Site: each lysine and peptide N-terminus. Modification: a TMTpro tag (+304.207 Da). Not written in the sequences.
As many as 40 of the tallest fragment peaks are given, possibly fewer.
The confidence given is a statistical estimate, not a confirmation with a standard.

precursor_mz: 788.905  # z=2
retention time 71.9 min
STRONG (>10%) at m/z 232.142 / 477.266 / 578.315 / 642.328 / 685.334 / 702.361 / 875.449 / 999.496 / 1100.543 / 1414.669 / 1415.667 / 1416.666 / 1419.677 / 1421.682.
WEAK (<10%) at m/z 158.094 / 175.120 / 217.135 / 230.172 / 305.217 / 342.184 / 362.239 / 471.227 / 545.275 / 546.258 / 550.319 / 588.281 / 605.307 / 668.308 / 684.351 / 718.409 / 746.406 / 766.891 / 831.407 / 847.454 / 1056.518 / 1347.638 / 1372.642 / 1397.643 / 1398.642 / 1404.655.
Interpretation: GDTPAEPPFEGR
Confidence: 0.99
Elemental formula: C63[13C]7H106N16[15N]2O23
Monoisotopic mass: 1575.7854 Da
Matched intensity: 63%
Bonds covered: 8 of 11
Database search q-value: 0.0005
From protein: Basal cell adhesion molecule (Bcam, Q9R069)
Protein's organism: Mus musculus
Residues whose order the peaks leave open: P4-A5, P8-E10
Explained peaks:
- y1-NH3, 158.094
- y1, 175.120
- y2, 232.142
- whole tag, 305.217
- PPF internal, 342.184
- b1, 362.239
- EPPF internal, 471.227
- b2, 477.266
- a3, 550.319
- b3, 578.315
- y5-NH3, 588.281
- y5, 605.307
- y6-H2O, 684.351
- y6-NH3, 685.334
- y6, 702.361
- a5, 718.409
- b5, 746.406
- y7, 831.407
- a6, 847.454
- b6, 875.449
- y9, 999.496
- y10, 1100.543

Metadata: The origin of the sample is Mus musculus. Conditions of this sample: run type: fraction series; material: hippocampus; fraction: 15. Protein cleavage by trypsin. Which instrument and fragmentation? Orbitrap Exploris 480 and HCD.